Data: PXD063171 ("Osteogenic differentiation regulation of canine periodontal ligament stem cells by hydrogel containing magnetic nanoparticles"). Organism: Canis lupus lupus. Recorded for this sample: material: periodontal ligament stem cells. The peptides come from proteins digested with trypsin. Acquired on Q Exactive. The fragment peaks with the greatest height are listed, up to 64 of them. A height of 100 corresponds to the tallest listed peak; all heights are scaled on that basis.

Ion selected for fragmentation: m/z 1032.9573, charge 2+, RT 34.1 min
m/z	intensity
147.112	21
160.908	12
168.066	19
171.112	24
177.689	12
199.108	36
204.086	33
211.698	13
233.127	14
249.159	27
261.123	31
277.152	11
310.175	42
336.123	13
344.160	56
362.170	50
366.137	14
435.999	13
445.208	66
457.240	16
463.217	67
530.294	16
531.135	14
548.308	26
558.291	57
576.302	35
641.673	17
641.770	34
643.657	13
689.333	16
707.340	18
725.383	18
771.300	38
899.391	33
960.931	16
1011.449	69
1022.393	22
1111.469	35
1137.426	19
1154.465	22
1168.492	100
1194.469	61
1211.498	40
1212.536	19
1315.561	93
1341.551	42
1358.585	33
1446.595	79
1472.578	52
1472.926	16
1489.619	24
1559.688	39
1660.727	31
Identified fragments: y1 +K = 147.11, y2 +Y = 310.18, y6 = 771.30, y9 +PDK(+43.01) = 1154.47, y10 +G = 1211.50, y12 +MF = 1489.62, b2 +TP = 199.11, b3 +Y = 362.17, b4 +T = 463.22, b5 +I = 576.30, b6 +M = 707.34, y10-NH3 = 1194.47, y11-NH3 = 1341.55, y12-NH3 = 1472.58, b3-H2O = 344.16, b4-H2O = 445.21, b5-H2O = 558.29, b6-H2O = 689.33, a2 = 171.11, a5 = 548.31, internal-PY-CO = 233.13, internal-PY = 261.12
Proposed peptide: TPYTIMFGPDK(+43.01)C(+57.02)GEDYK
Assignment confidence: weak, 50%
Observed mass: 2063.900 Da